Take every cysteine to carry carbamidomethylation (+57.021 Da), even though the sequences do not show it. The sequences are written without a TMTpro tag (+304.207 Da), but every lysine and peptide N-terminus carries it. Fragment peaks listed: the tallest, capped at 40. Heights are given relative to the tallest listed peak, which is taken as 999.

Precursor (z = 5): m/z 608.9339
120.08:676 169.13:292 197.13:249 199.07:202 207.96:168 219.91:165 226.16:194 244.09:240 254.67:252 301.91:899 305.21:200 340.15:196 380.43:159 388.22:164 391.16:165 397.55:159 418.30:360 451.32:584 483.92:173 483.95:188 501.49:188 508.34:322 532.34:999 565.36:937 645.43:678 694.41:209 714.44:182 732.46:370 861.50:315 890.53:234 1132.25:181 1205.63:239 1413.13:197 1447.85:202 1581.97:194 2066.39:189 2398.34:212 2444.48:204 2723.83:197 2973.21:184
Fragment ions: imm. F at 120.08; internal PV-CO at 169.13; internal PV at 197.13; y1++ at 226.16; internal GAD at 244.09; y2++ at 254.67; whole tag at 305.21; internal FGAD at 391.16; b1 at 418.30; y1 at 451.32; y2 at 508.34; b2 at 532.34; y3 at 565.36; b3 at 645.43; y4 at 694.41; b4-H2O at 714.44; b4 at 732.46; b5 at 861.50; y6 at 890.53; b8 at 1205.63
Interpretation: INLSEQTDITDLFGADLPVEGGK, 99%
Molecular formula: C122[13C]14H220N28[15N]4O45 | Calculated monoisotopic mass: 3039.6261 Da | Error: +2.3 ppm | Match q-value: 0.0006 | Measured neutral mass: 3039.633 Da

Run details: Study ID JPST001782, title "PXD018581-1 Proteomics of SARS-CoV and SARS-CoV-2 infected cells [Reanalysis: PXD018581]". Samples were multiplexed with TMT labelling, so each run holds several conditions. Conditions of this sample: organism: Homo sapiens; strain: H1299; material: cells. Enzyme used for proteolysis: trypsin. MS/MS acquired on Q Exactive HF-X.